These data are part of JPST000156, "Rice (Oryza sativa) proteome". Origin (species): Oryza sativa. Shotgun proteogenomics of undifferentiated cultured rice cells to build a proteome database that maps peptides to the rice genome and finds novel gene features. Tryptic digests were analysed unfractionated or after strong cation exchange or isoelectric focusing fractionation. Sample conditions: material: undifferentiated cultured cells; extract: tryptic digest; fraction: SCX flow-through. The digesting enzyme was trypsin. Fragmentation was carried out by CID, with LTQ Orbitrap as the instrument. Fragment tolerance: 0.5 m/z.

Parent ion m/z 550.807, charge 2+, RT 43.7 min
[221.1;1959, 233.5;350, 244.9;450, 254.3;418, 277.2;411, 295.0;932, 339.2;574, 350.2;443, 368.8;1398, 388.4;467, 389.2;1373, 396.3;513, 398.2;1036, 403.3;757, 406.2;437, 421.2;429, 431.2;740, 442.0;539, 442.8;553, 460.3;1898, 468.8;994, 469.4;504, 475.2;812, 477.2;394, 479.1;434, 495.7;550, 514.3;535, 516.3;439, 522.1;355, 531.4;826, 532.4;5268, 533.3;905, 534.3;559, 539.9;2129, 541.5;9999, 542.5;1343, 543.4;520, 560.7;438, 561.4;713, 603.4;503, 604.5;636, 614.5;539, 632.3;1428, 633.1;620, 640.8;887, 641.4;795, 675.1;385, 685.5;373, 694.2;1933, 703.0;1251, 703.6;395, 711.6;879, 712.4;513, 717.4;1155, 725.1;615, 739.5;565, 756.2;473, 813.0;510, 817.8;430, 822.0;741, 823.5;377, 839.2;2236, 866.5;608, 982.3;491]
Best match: (ac)-AAAAAAATATLR - low; alternatively (ac)-AAAAAAATATIR - low
Mass alone cannot separate the I and L versions.
Measured neutral mass: 1099.599 Da
Labelled peaks, taking the likeliest candidate: y(3) (389.2), b(5) (398.2), y(4) (460.3), b(6) (469.4), p-H2O 2+ (541.5), y(5) (561.4), y(6)-H2O (614.5), y(6) (632.3), b(8) (641.4), b(9)-H2O (694.2)